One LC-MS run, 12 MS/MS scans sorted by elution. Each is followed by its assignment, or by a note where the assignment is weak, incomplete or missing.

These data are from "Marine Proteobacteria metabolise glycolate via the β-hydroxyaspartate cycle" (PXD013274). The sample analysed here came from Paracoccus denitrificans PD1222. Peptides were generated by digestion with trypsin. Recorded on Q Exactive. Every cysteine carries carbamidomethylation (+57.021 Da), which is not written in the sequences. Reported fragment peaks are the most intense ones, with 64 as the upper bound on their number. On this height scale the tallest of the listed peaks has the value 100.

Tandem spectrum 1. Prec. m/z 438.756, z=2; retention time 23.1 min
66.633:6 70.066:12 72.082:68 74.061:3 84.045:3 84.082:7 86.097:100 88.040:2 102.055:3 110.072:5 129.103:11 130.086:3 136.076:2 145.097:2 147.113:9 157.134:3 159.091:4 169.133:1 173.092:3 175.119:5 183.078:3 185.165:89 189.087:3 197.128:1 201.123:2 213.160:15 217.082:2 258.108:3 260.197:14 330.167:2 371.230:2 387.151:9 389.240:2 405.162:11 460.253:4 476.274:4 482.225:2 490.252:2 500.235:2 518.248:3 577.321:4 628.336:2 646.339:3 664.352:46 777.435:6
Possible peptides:
1. VISTSEIK (confidence 0.99)
Elemental formula: C38H69N9O14 | Share of listed intensity explained: 85% | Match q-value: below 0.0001
What each peak is:
72.082  imm V
74.061  imm T
84.045  imm E-H2O
84.082  imm K-NH3
86.097  imm L/I
102.055  imm E
129.103  y1-H2O
130.086  y1-NH3
147.113  y1
185.165  a2
189.087  internal ST
201.123  internal IS
213.160  b2
217.082  internal SE
260.197  y2
330.167  internal SEI
371.230  y3-H2O
389.240  y3
405.162  internal STSE
476.274  y4
577.321  y5
646.339  y6-H2O
664.352  y6
777.435  y7

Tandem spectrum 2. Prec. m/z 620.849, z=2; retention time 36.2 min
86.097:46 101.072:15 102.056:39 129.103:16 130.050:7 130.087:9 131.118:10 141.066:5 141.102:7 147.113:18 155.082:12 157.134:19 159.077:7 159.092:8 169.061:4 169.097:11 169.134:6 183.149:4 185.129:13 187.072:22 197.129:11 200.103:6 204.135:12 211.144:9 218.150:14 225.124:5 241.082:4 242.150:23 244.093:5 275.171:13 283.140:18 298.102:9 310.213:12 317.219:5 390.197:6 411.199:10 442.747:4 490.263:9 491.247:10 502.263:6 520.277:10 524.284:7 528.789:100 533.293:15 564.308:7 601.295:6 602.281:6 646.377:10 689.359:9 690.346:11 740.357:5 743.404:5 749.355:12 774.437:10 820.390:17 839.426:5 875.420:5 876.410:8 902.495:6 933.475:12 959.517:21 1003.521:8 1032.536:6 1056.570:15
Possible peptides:
1. IAPGQQISEVAK (confidence 0.99)
Elemental formula: C54H93N15O18 | Share of listed intensity explained: 58% | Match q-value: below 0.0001
What each peak is:
86.097  imm L/I
101.072  imm Q
102.056  imm E
129.103  y1-H2O
130.087  y1-NH3
141.102  internal AP-CO
147.113  y1
155.082  internal PG
157.134  a2
169.097  internal AP
185.129  b2
218.150  y2
283.140  internal PGQ
317.219  y3
411.199  internal PGQQ
442.747  y8-H2O++
520.277  y10-NH3++
524.284  internal PGQQI
528.789  y10++
533.293  y5
564.308  y11++
646.377  y6
774.437  y7
902.495  y8
959.517  y9
1056.570  y10
Probable co-eluting peptide: LQWDQGEEGEAQTNAGK [z=3] - y2 204.135, b2 242.150, y3 275.171, y5 490.263, y7 689.359, y9 875.420

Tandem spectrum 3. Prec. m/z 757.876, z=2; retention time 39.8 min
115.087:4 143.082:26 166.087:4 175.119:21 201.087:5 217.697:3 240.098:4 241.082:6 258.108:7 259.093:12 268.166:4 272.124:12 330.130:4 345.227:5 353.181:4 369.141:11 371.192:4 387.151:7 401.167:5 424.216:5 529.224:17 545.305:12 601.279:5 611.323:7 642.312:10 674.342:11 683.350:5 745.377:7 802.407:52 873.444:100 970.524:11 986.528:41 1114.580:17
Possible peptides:
1. AAEEQIAGAEAEAVR (confidence 0.99)
Elemental formula: C62H103N19O25 | Share of listed intensity explained: 90% | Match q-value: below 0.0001
What each peak is:
115.087  a2
143.082  b2
175.119  y1
201.087  internal AE
240.098  internal EQ-H2O
241.082  internal EE-H2O
258.108  internal EQ
259.093  internal EE
272.124  b3
330.130  internal AEE
345.227  y3
353.181  internal EQI-H2O
369.141  internal EEQ-H2O
371.192  internal EQI
387.151  internal EEQ
401.167  b4
529.224  b5
545.305  y5
642.312  b6
674.342  y6
745.377  y7
802.407  y8
873.444  y9
986.528  y10
1114.580  y11

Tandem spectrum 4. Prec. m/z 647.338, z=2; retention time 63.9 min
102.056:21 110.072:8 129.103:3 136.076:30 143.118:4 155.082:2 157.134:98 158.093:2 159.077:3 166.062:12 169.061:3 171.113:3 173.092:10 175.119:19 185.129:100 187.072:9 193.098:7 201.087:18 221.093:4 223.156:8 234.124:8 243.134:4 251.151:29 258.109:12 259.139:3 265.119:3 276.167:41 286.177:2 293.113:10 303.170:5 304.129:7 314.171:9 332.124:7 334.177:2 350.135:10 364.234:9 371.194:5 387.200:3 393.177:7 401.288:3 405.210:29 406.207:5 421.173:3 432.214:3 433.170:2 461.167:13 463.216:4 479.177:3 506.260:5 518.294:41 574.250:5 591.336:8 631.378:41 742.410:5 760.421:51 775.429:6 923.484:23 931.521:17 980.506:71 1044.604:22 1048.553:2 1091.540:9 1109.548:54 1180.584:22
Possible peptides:
1. LAEGYELLETR (confidence 0.99)
Elemental formula: C57H92N14O20 | Share of listed intensity explained: 80% | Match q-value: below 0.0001
What each peak is:
102.056  imm E
136.076  imm Y
157.134  a2
158.093  y1-NH3
159.077  internal EG-CO
169.061  internal EG-H2O
173.092  internal AE-CO
175.119  y1
185.129  b2
187.072  internal EG
193.098  internal GY-CO
201.087  internal AE
221.093  internal GY
243.134  internal EL
258.109  internal AEG
259.139  y2-NH3
265.119  internal YE-CO
276.167  y2
286.177  a3
293.113  internal YE
314.171  b3
332.124  internal EGY-H2O
350.135  internal EGY
371.194  b4
387.200  y3-H2O
405.210  y3
421.173  internal AEGY
463.216  internal GYEL
479.177  internal EGYE
518.294  y4
631.378  y5
742.410  y6-H2O
760.421  y6
923.484  y7
980.506  y8
1091.540  y9-H2O
1109.548  y9
1180.584  y10
Probable co-eluting peptide: IHLGVTGTDLIR [z=2] - b2 251.151, b3 364.234, y3 401.288, y7 775.429, y9 931.521, y10 1044.604

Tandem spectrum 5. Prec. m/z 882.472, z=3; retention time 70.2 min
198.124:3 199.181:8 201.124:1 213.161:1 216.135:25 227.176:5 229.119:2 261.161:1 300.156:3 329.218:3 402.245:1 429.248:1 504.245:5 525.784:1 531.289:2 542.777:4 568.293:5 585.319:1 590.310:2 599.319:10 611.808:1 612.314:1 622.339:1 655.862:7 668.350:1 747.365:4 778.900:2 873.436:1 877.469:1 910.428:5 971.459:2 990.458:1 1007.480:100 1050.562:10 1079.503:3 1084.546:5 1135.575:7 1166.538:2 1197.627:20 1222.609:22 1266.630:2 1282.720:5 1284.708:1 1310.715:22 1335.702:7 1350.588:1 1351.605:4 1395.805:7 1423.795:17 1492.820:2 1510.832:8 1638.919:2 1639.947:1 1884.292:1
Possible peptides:
1. LLTGDRPEPAFLISKPYSEEQVR (confidence 0.99)
Elemental formula: C119H189N31O37 | Share of listed intensity explained: 90% | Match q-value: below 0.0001
What each peak is:
198.124  internal SK-H2O
199.181  a2
201.124  internal IS
216.135  internal SK
227.176  b2
261.161  internal FL
329.218  internal ISK
402.245  y3
429.248  internal PAFL
504.245  y8++
525.784  b10++
531.289  y4
568.293  y9++
590.310  b11-H2O++
599.319  b11++
611.808  y10++
612.314  y10++ 13C
655.862  b12++
668.350  y11++
747.365  y6
910.428  y7
990.458  y8-NH3
1007.480  y8
1050.562  b10
1135.575  y9
1197.627  b11
1222.609  y10
1282.720  a12
1310.715  b12
1335.702  y11
1395.805  a13
1423.795  b13
1492.820  b14-H2O
1510.832  b14
1638.919  b15

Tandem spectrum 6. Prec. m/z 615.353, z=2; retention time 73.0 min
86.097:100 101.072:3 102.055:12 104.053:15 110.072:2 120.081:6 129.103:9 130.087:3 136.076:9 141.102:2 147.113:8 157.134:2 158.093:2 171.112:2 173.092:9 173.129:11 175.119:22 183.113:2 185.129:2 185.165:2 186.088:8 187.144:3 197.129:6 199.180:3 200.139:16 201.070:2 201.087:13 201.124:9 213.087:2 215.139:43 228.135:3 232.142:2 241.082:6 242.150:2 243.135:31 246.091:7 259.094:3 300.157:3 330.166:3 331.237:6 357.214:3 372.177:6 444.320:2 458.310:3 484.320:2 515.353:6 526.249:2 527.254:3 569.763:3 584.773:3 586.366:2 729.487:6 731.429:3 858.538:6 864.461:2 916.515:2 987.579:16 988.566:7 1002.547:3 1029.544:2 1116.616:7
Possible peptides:
1. IEEEITALALK (confidence 0.99)
Elemental formula: C55H96N12O19 | Share of listed intensity explained: 59% | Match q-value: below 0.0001
What each peak is:
86.097  imm L/I
102.055  imm E
129.103  y1-H2O
130.087  y1-NH3
147.113  y1
157.134  internal AL-CO
173.092  internal TA
185.129  internal AL
215.139  a2
241.082  internal EE-H2O
243.135  b2
259.094  internal EE
331.237  y3
357.214  internal TALA
372.177  b3
444.320  y4
515.353  y5
729.487  y7
858.538  y8
987.579  y9
1116.616  y10

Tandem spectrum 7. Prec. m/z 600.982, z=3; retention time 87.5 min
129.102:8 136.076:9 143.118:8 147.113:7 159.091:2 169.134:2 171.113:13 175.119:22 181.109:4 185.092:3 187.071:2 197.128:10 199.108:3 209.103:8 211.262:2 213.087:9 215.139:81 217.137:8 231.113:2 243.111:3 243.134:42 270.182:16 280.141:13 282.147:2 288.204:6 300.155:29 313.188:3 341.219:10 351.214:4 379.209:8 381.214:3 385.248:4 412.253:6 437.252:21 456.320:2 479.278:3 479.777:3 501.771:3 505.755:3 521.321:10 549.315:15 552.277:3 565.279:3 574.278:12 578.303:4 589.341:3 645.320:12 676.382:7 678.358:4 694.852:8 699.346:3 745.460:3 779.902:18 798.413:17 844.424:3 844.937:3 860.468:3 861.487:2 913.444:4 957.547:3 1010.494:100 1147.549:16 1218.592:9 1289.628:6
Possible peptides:
1. LEGLVAAHPDVFDYVR (confidence 0.99)
Elemental formula: C83H125N21O24 | Share of listed intensity explained: 79% | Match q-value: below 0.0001
What each peak is:
136.076  imm Y
143.118  internal GL-CO
171.113  internal GL
175.119  y1
181.109  internal AH-CO
185.092  internal PD-CO
187.071  internal EG
209.103  internal AH
213.087  internal PD
215.139  a2
243.134  b2
270.182  internal GLV
280.141  internal AAH
282.147  b3-H2O
300.155  b3
341.219  internal GLVA
379.209  internal VAAH
437.252  y3
505.755  y8++
552.277  y4
565.279  y9-H2O++
574.278  y9++
645.320  y11++
694.852  y12++
699.346  y5
779.902  y14++
798.413  y6
844.424  y15++
913.444  y7
1010.494  y8
1147.549  y9
1218.592  y10
1289.628  y11

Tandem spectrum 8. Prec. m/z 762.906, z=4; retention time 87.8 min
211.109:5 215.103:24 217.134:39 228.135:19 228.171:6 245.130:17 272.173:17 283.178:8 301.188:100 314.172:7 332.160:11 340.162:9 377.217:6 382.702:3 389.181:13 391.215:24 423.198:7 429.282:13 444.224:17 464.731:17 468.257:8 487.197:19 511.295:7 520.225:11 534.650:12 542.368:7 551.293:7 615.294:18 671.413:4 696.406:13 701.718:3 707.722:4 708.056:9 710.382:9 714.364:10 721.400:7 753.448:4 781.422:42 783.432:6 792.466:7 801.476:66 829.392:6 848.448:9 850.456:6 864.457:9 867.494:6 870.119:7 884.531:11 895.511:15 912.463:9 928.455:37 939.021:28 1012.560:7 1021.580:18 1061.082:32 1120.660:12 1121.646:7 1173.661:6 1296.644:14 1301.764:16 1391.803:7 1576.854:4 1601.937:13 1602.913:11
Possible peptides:
1. VDVKPGNAM[Oxidation]PFSGMPIGTIVHNVELKPGK (confidence 0.99)
Elemental formula: C136H222N36O39S2 | Share of listed intensity explained: 76% | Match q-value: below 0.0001
What each peak is:
215.103  b2
217.134  internal PF-CO
228.171  internal VK
245.130  internal PF
283.178  y3-H2O
301.188  y3
314.172  b3
332.160  internal PFS
340.162  internal PGNA
382.702  b8-NH3++
389.181  internal PFSG
391.215  b8++
429.282  y4
464.731  b9++
487.197  internal PGNAM[Oxidation]
511.295  y9++
520.225  internal PFSGM
534.650  y15+++
542.368  y5
671.413  y6
696.406  y13++
707.722  y20+++
708.056  y20+++ 13C
710.382  b7
753.448  y7-NH3
781.422  b8
792.466  y15-H2O++
801.476  y15++
864.457  b9-CH4SO
867.494  y8-NH3
884.531  y8
895.511  y17++
928.455  b9
939.021  y18++
1012.560  y19++
1021.580  y9
1061.082  y20++
1120.660  y10
1391.803  y13
1601.937  y15

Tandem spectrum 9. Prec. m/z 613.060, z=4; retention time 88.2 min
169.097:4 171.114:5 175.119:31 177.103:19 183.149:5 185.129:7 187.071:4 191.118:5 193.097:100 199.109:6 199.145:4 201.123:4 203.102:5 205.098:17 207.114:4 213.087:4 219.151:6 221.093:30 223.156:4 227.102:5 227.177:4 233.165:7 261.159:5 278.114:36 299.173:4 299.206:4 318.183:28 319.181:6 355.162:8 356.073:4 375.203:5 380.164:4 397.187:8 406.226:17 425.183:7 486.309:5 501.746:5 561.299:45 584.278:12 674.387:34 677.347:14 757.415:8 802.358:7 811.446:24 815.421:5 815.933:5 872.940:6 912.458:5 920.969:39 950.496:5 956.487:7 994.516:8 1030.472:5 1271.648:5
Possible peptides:
1. GYGFIAPDDGGKDVFVHISAVER (confidence 0.90)
Elemental formula: C111H165N29O34 | Share of listed intensity explained: 74% | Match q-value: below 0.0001
What each peak is:
169.097  internal AP
171.114  internal AV
175.119  y1
177.103  internal GF-CO
185.129  internal IA
193.097  a2
201.123  internal IS
205.098  internal GF
213.087  internal PD
221.093  b2
233.165  internal FI-CO
261.159  internal FI
278.114  b3
318.183  internal GFI
397.187  a4
406.226  y7++
425.183  b4
561.299  y5
674.387  y6
757.415  y14++
811.446  y7
912.458  y17-NH3++
920.969  y17++
956.487  y18++

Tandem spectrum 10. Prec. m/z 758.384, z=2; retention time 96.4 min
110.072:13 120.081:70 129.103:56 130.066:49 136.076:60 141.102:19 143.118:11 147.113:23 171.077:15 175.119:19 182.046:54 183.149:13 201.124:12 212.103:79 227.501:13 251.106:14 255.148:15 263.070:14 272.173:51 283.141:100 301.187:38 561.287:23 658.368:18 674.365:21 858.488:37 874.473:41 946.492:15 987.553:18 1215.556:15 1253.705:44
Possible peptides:
1. DM[Oxidation]PNALTVIAMAPR (confidence 0.50)
2. DMPNALTVIAM[Oxidation]APR (confidence 0.40)
What each peak is (top candidate):
175.119  y1
255.148  y2-NH3
263.070  b2
272.173  y2
283.141  internal PNA
658.368  y6
858.488  y8
1253.705  y12

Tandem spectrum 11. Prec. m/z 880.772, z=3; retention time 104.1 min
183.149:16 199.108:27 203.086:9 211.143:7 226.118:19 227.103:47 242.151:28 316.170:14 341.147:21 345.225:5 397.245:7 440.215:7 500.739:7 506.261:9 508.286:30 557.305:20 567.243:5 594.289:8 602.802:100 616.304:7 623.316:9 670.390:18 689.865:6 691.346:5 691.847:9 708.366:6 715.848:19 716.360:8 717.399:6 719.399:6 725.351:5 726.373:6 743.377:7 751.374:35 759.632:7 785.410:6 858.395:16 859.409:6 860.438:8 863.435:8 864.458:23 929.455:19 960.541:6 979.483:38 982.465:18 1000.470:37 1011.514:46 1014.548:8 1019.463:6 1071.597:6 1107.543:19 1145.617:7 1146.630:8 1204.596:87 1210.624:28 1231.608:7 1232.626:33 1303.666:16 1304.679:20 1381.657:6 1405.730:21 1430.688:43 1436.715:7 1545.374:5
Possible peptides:
1. FGPDGGLVDAAPLPEPQDIQDGYLR (confidence 0.90)
Elemental formula: C118H178N30O39 | Share of listed intensity explained: 64% | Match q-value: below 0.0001
What each peak is:
183.149  internal PL-CO
199.108  internal PE-CO
211.143  internal PL
226.118  internal PQ
227.103  internal PE
242.151  internal IQ
341.147  internal PQD
440.215  internal PDGGL
508.286  y4
567.243  internal PEPQD
594.289  y10-NH3++
602.802  y10++
623.316  y5
715.848  y12++
725.351  b8-H2O
743.377  b8
751.374  y6
858.395  b9
864.458  y7
979.483  y8
982.465  b11-H2O
1000.470  b11
1107.543  y9
1204.596  y10
1210.624  b13
1430.688  y12
1436.715  b15

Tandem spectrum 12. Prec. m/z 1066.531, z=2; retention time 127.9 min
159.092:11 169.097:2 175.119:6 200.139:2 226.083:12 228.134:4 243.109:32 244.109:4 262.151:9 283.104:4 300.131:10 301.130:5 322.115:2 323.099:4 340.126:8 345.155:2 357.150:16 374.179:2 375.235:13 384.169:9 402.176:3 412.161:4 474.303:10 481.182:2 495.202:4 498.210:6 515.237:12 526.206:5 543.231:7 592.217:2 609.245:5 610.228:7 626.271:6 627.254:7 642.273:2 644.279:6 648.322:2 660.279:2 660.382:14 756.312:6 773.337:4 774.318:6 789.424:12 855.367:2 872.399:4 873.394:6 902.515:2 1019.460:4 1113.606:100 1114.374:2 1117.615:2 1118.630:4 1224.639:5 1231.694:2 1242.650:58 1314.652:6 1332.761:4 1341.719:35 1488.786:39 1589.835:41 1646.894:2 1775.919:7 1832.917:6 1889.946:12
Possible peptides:
1. NQGGWTFVEPNIEWVLSR (confidence 0.99)
Elemental formula: C98H142N26O28 | Share of listed intensity explained: 86% | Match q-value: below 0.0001
What each peak is:
159.092  imm W
175.119  y1
200.139  internal NI-CO
226.083  b2-NH3
228.134  internal NI
243.109  b2
244.109  internal GW
262.151  y2
283.104  b3-NH3
300.131  b3
301.130  internal GGW
340.126  b4-NH3
345.155  internal GWT
357.150  b4
375.235  y3
402.176  internal GGWT
474.303  y4
515.237  a5
526.206  b5-NH3
543.231  b5
626.271  b6-H2O
627.254  b6-NH3
644.279  b6
660.382  y5
773.337  b7-H2O
774.318  b7-NH3
789.424  y6
872.399  b8-H2O
873.394  b8-NH3
902.515  y7
1019.460  b9
1113.606  y9
1224.639  y10-H2O
1242.650  y10
1341.719  y11
1488.786  y12
1589.835  y13
1775.919  y14
1889.946  y16